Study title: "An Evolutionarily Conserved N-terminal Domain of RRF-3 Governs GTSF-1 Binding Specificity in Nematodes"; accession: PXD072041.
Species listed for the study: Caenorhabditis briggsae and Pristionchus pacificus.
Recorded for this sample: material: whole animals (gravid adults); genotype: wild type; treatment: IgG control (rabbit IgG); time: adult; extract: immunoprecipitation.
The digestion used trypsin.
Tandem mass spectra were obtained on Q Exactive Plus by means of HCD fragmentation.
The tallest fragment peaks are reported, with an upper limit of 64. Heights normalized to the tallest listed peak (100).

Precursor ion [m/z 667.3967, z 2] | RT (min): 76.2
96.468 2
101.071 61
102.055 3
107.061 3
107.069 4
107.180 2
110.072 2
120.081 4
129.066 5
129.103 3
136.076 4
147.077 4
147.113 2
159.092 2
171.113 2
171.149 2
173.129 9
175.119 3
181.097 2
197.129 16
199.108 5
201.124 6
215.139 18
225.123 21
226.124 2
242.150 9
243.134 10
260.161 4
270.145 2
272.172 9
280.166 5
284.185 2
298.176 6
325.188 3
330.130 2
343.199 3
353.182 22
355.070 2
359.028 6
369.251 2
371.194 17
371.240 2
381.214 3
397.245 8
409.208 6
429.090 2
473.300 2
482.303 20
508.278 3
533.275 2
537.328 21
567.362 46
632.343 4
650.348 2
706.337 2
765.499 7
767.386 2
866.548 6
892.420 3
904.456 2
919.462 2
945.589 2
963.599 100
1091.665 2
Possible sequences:
* ELQPTVVPVVPR (very strong, 99%)
PTMs: none
Monoisotopic mass: 1332.7765 Da
Share of listed intensity explained: 83%
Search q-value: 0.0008
Neutral mass: 1332.779 Da
Order not fixed by the main ion series: E1-L2, P8-V9
Peak annotations: 175.119 [y1], 272.172 [y2], 371.240 [y3], 567.362 [y5], 765.499 [y7], 866.548 [y8], 963.599 [y9], 482.303 [y9++], 1091.665 [y10], 243.134 [b2], 371.194 [b3], 945.589 [y9-H2O], 473.300 [y9-H2O++], 537.328 [y10-H2O++], 225.123 [b2-H2O], 353.182 [b3-H2O], 650.348 [b6-H2O], 102.055 [a1], 215.139 [a2], 343.199 [a3], 171.113 [int(PT-CO)], 173.129 [int(TV-CO)], 181.097 [int(PT-H2O)], 197.129 [int(VP)], 199.108 [int(PT)], 201.124 [int(TV)], 242.150 [int(LQ)], 280.166 [int(PTV-H2O)], 298.176 [int(PTV)], 397.245 [int(PTVV)], 101.071 [imm Q]